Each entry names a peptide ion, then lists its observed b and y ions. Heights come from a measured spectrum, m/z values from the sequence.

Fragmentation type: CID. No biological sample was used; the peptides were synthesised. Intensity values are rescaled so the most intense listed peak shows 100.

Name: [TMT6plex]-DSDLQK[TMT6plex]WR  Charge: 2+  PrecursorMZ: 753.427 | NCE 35
1) 345.197   22 <b1>
2) 361.198   2 <y2>
3) 432.229   3 <b2>
4) 480.303   47 <y5(2+)>
5) 537.817   2 <y6(2+)>
6) 547.256   56 <b3>
7) 573.332   7 <b6(2+)>
8) 581.333   100 <y7(2+)>
9) 660.340   5 <b4>
10) 666.372   14 <b7(2+)>
11) 718.456   5 <y3>
12) 788.399   4 <b5>
13) 846.515   5 <y4>
14) 959.599   56 <y5>
15) 1074.626   3 <y6>
16) 1145.657   5 <b6>
17) 1161.658   12 <y7>
18) 1331.736   7 <b7>

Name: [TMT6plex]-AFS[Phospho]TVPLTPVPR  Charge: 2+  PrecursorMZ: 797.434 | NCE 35
1) 272.172   4 <y2>
2) 301.207   5 <b1>
3) 448.276   8 <b2>
4) 468.293   14 <y4>
5) 490.300   1 <y9(2+)>
6) 569.341   13 <y5>
7) 573.800   2 <y10(2+)>
8) 682.425   2 <y6>
9) 716.322   3 <b4>
10) 779.477   100 <y7>
11) 815.390   21 <b5>
12) 878.546   9 <y8>
13) 979.594   27 <y9>
14) 1025.527   11 <b7>
15) 1126.575   1 <b8>
16) 1146.592   3 <y10>
17) 1322.696   5 <b10>
18) 1419.749   1 <b11>

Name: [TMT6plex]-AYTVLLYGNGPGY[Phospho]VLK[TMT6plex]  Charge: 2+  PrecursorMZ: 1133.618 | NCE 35
1) 376.276   27 <y1>
2) 464.271   14 <b2>
3) 489.360   15 <y2>
4) 565.318   25 <b3>
5) 588.428   11 <y3>
6) 664.387   52 <b4>
7) 688.844   1 <y10(2+)>
8) 745.386   5 <y11(2+)>
9) 777.471   81 <b5>
10) 801.928   2 <y12(2+)>
11) 831.458   11 <y4>
12) 851.463   2 <y13(2+)>
13) 888.479   12 <y5>
14) 890.555   100 <b6>
15) 901.986   1 <y14(2+)>
16) 983.518   2 <y15(2+)>
17) 985.532   31 <y6>
18) 1042.554   45 <y7>
19) 1053.618   67 <b7>
20) 1110.640   22 <b8>
21) 1156.596   11 <y8>
22) 1213.618   59 <y9>
23) 1224.683   24 <b9>
24) 1281.704   17 <b10>
25) 1376.681   38 <y10>
26) 1378.757   41 <b11>
27) 1435.778   3 <b12>
28) 1489.765   19 <y11>
29) 1602.849   9 <y12>
30) 1678.808   4 <b13>
31) 1701.918   3 <y13>
32) 1777.876   3 <b14>
33) 1802.965   1 <y14>
34) 1890.960   4 <b15>

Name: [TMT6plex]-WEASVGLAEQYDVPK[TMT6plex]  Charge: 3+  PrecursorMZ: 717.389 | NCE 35
1) 376.276   8 <y1>
2) 416.250   2 <b1>
3) 473.328   100 <y2>
4) 489.777   3 <y6(2+)>
5) 545.292   3 <b2>
6) 554.298   1 <y7(2+)>
7) 572.397   6 <y3>
8) 589.816   1 <y8(2+)>
9) 616.329   6 <b3>
10) 674.869   2 <y10(2+)>
11) 687.424   14 <y4>
12) 703.361   4 <b4>
13) 767.919   4 <y12(2+)>
14) 802.430   15 <b5>
15) 803.438   6 <y13(2+)>
16) 850.487   6 <y5>
17) 859.451   2 <b6>
18) 867.959   1 <y14(2+)>
19) 972.535   14 <b7>
20) 978.546   1 <y6>
21) 1043.572   9 <b8>
22) 1172.615   4 <b9>
23) 1300.673   2 <b10>

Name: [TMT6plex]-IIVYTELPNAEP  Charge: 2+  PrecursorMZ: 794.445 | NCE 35
1) 245.113   1 <y2>
2) 343.254   1 <b1>
3) 430.193   1 <y4>
4) 456.338   2 <b2>
5) 527.246   13 <y5>
6) 555.407   4 <b3>
7) 640.330   4 <y6>
8) 718.470   7 <b4>
9) 769.373   2 <y7>
10) 819.518   4 <b5>
11) 870.420   1 <y8>
12) 948.560   16 <b6>
13) 1061.644   100 <b7>
14) 1272.740   1 <b9>
15) 1343.777   7 <b10>
16) 1472.820   5 <b11>

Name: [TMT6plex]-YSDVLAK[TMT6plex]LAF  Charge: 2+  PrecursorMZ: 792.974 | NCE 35
1) 393.234   10 <b1>
2) 480.266   5 <b2>
3) 595.292   91 <b3>
4) 596.861   27 <y9(2+)>
5) 618.374   68 <b7(2+)>
6) 674.916   69 <b8(2+)>
7) 694.361   20 <b4>
8) 707.465   15 <y4>
9) 710.434   100 <b9(2+)>
10) 778.502   18 <y5>
11) 807.445   15 <b5>
12) 878.482   15 <b6>
13) 891.586   17 <y6>
14) 990.655   55 <y7>
15) 1105.682   7 <y8>
16) 1192.714   20 <y9>

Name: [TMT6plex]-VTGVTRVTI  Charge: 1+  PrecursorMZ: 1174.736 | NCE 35
1) 329.239   4 <b1>
2) 430.286   11 <b2>
3) 487.308   31 <b3>
4) 488.319   5 <y4>
5) 586.376   58 <b4>
6) 589.367   6 <y5>
7) 687.424   34 <b5>
8) 688.435   6 <y6>
9) 745.457   18 <y7>
10) 843.525   100 <b6>
11) 846.504   14 <y8>
12) 942.593   24 <b7>
13) 1043.641   70 <b8>

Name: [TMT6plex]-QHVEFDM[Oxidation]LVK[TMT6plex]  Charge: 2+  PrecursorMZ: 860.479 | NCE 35
1) 358.229   40 <b1>
2) 376.276   80 <y1>
3) 495.288   20 <b2>
4) 594.356   40 <b3>
5) 723.399   40 <b4>
6) 735.464   60 <y4>
7) 985.494   100 <b6>
8) 997.559   20 <y6>
9) 1126.602   40 <y7>
10) 1344.682   40 <b9>
11) 1362.729   20 <y9>

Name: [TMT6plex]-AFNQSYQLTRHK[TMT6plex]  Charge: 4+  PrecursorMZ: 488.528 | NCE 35
1) 295.194   1 <y5(3+)>
2) 301.207   7 <b1>
3) 335.222   2 <y3(2+)>
4) 337.880   4 <y6(3+)>
5) 376.276   5 <y1>
6) 385.745   18 <y4(2+)>
7) 392.235   13 <y7(3+)>
8) 421.245   6 <y8(3+)>
9) 442.287   36 <y5(2+)>
10) 448.276   20 <b2>
11) 463.932   5 <y9(3+)>
12) 506.317   79 <y6(2+)>
13) 513.335   3 <y2>
14) 525.946   3 <b11(3+)>
15) 562.319   14 <b3>
16) 587.848   100 <y7(2+)>
17) 631.364   73 <y8(2+)>
18) 690.377   9 <b4>
19) 695.394   5 <y9(2+)>
20) 777.409   7 <b5>
21) 940.473   1 <b6>

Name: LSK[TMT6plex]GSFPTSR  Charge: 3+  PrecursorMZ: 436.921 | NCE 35
1) 131.579   2 <y2(2+)>
2) 175.119   19 <y1>
3) 201.123   6 <b2>
4) 230.629   22 <y4(2+)>
5) 262.151   3 <y2>
6) 279.694   2 <b3(2+)>
7) 304.164   10 <y5(2+)>
8) 308.205   2 <b4(2+)>
9) 347.680   2 <y6(2+)>
10) 351.721   9 <b5(2+)>
11) 363.199   7 <y3>
12) 376.190   11 <y7(2+)>
13) 425.255   21 <b6(2+)>
14) 460.251   100 <y4>
15) 473.782   6 <b7(2+)>
16) 524.305   4 <b8(2+)>
17) 554.819   54 <y8(2+)>
18) 558.381   6 <b3>
19) 567.821   5 <b9(2+)>
20) 598.335   17 <y9(2+)>
21) 607.320   28 <y5>
22) 615.403   2 <b4>
23) 694.352   4 <y6>
24) 702.435   5 <b5>
25) 751.373   5 <y7>
26) 849.503   6 <b6>

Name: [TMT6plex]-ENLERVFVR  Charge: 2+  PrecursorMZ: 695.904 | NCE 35
1) 274.187   1 <y2>
2) 338.716   2 <y5(2+)>
3) 359.213   19 <b1>
4) 421.256   6 <y3>
5) 436.245   4 <b5(2+)>
6) 459.780   2 <y7(2+)>
7) 473.256   13 <b2>
8) 485.780   3 <b6(2+)>
9) 516.801   100 <y8(2+)>
10) 520.324   22 <y4>
11) 559.314   17 <b7(2+)>
12) 586.340   16 <b3>
13) 608.848   40 <b8(2+)>
14) 676.425   65 <y5>
15) 715.382   63 <b4>
16) 805.468   5 <y6>
17) 871.484   12 <b5>
18) 918.552   5 <y7>
19) 970.552   4 <b6>
20) 1032.595   19 <y8>
21) 1117.620   7 <b7>
22) 1216.689   59 <b8>

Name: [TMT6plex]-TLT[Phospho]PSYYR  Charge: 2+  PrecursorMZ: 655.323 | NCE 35
1) 331.218   2 <b1>
2) 338.182   3 <y2>
3) 444.302   2 <b2>
4) 501.246   4 <y3>
5) 588.278   4 <y4>
6) 625.316   5 <b3>
7) 685.330   100 <y5>
8) 972.464   1 <b6>
9) 1135.527   1 <b7>

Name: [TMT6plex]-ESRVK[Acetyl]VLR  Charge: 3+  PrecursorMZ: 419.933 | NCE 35
1) 175.119   30 <y1>
2) 279.192   4 <y4(2+)>
3) 288.203   20 <y2>
4) 301.677   21 <b3(2+)>
5) 328.726   9 <y5(2+)>
6) 351.211   3 <b4(2+)>
7) 359.213   60 <b1>
8) 387.271   45 <y3>
9) 406.777   15 <y6(2+)>
10) 436.264   38 <b5(2+)>
11) 446.245   7 <b2>
12) 450.293   100 <y7(2+)>
13) 485.798   76 <b6(2+)>
14) 542.340   91 <b7(2+)>
15) 557.377   27 <y4>
16) 602.346   1 <b3>
17) 656.445   16 <y5>
18) 701.414   15 <b4>

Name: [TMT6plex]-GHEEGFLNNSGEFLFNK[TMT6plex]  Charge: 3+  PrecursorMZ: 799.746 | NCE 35
1) 376.276   8 <y1>
2) 443.716   4 <b6(2+)>
3) 449.273   2 <y5(2+)>
4) 490.319   29 <y2>
5) 500.258   2 <b7(2+)>
6) 553.293   2 <b3>
7) 557.280   4 <b8(2+)>
8) 585.821   2 <y8(2+)>
9) 614.301   7 <b9(2+)>
10) 637.387   64 <y3>
11) 642.843   3 <y9(2+)>
12) 657.817   13 <b10(2+)>
13) 682.336   4 <b4>
14) 686.328   4 <b11(2+)>
15) 699.864   1 <y10(2+)>
16) 739.357   2 <b5>
17) 750.471   68 <y4>
18) 750.849   19 <b12(2+)>
19) 756.406   3 <y11(2+)>
20) 824.384   65 <b13(2+)>
21) 858.451   3 <y13(2+)>
22) 880.926   100 <b14(2+)>
23) 886.426   4 <b6>
24) 897.540   17 <y5>
25) 954.460   45 <b15(2+)>
26) 999.510   7 <b7>
27) 1011.481   11 <b16(2+)>
28) 1026.582   3 <y6>
29) 1083.604   9 <y7>
30) 1113.553   4 <b8>
31) 1170.636   3 <y8>
32) 1227.596   2 <b9>
33) 1284.679   1 <y9>
34) 1314.628   1 <b10>
35) 1398.721   2 <y10>
36) 1500.692   2 <b12>